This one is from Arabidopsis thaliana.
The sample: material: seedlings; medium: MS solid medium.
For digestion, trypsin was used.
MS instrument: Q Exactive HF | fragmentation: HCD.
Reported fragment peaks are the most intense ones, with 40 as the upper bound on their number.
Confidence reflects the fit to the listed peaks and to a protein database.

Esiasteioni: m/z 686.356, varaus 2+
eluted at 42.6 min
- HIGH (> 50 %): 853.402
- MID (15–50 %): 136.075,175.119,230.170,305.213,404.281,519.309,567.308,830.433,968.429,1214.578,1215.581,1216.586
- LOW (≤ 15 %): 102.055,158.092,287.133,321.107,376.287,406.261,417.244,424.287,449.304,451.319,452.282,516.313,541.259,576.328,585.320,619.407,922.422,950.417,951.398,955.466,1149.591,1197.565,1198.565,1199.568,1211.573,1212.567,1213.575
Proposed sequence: [TMTpro]-VN[Deamidated]GYSEIER (0.99)
PTMs: a TMTpro tag on the N-terminus and deamidation on N2 | Calculated monoisotopic mass: 1370.7002 Da | Bond coverage: 5 of 8 | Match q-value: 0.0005 | Neutral mass: 1370.697 Da
Peak assignments: 175.12 y1 | 417.24 y3 | 853.40 y7 | 968.43 y8 | 404.28 b1 | 519.31 b2 | 576.33 b3 | 955.47 b6 | 158.09 y1-NH3 | 287.13 y2-NH3 | 950.42 y8-H2O | 951.40 y8-NH3 | 376.29 a1 | 102.06 E immonium | 136.08 Y immonium | 305.21 intact tag